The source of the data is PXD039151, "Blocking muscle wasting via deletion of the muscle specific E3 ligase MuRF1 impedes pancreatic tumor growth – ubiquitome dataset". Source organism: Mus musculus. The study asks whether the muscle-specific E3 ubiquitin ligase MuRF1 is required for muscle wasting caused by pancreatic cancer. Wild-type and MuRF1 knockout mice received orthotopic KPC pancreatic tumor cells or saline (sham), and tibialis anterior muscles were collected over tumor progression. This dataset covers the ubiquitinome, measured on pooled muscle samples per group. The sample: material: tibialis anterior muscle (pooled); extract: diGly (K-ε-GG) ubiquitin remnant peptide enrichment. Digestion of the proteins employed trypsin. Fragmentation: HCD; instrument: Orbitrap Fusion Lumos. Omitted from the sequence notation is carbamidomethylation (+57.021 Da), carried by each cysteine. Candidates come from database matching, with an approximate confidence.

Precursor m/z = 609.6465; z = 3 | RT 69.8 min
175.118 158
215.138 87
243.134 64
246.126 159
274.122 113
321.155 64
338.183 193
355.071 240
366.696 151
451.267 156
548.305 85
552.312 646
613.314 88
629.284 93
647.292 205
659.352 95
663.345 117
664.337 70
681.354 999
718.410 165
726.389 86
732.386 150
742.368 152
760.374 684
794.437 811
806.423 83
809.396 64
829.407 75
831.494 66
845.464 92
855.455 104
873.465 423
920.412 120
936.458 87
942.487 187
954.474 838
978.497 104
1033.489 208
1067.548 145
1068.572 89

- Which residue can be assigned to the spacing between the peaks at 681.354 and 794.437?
  The spacing of 113.083 matches leucine or isoleucine (L/I), whose residue mass is 113.084.

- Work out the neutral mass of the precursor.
  Using (m/z − 1.00728) × 3, the mass is 1825.918 Da.

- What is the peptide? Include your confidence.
  FGHGTFLLCLETIYR (firm)

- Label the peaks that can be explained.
  175.118 -> y1, 338.183 -> y2, 451.267 -> y3, 552.312 -> y4, 681.354 -> y5, 794.437 -> y6, 954.474 -> y7, 1067.548 -> y8, 647.292 -> b6, 760.374 -> b7, 873.465 -> b8, 1033.489 -> b9, 321.155 -> y2-NH3, 663.345 -> y5-H2O, 936.458 -> y7-H2O, 629.284 -> b6-H2O, 742.368 -> b7-H2O, 855.455 -> b8-H2O, 845.464 -> a8, 215.138 -> int(TI), 243.134 -> int(LE), 246.126 -> int(LC-CO), 274.122 -> int(LC)